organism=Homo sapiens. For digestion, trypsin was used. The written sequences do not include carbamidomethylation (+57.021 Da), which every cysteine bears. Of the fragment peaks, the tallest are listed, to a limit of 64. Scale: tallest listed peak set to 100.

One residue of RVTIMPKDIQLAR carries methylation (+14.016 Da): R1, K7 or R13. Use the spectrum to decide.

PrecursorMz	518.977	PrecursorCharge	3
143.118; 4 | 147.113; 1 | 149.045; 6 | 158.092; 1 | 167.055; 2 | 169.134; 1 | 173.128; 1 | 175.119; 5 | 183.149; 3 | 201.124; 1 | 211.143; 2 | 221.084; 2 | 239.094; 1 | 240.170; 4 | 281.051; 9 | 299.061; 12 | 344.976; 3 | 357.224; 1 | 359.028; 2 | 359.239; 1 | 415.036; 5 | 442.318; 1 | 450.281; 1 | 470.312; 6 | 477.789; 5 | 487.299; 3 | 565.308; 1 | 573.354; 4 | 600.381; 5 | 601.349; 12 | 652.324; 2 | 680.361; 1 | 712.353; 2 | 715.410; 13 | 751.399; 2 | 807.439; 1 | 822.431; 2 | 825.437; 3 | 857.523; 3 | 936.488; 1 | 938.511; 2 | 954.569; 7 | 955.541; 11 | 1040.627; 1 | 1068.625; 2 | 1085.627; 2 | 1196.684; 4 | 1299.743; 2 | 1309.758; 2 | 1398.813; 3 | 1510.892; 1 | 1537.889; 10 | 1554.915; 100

RVTIMPK[+14.0157]DIQLAR, with K7 as the site. For b_4+ at 470.312, b_5+ at 601.349 and y_8+ at 954.569, K7 gives a match and placement on R1 gives none. The fragment evidence, y_1+ at 175.119, y_6+ at 715.410 and b_8+ at 955.541, agrees with K7 but not with R13.

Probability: 0.90
Ion assignments: 158.092 y_1-NH3+; 175.119 y_1+; 357.224 b_3+; 359.239 y_3+; 470.312 b_4+; 477.789 y_8++; 487.299 y_4+; 573.354 a_5+; 600.381 y_5+; 601.349 b_5+; 715.410 y_6+; 857.523 y_7+; 938.511 b_8-NH3+; 954.569 y_8+; 955.541 b_8+; 1040.627 a_9+; 1068.625 b_9+; 1196.684 b_10+; 1299.743 y_11+; 1309.758 b_11+; 1398.813 y_12+; 1554.915 parent+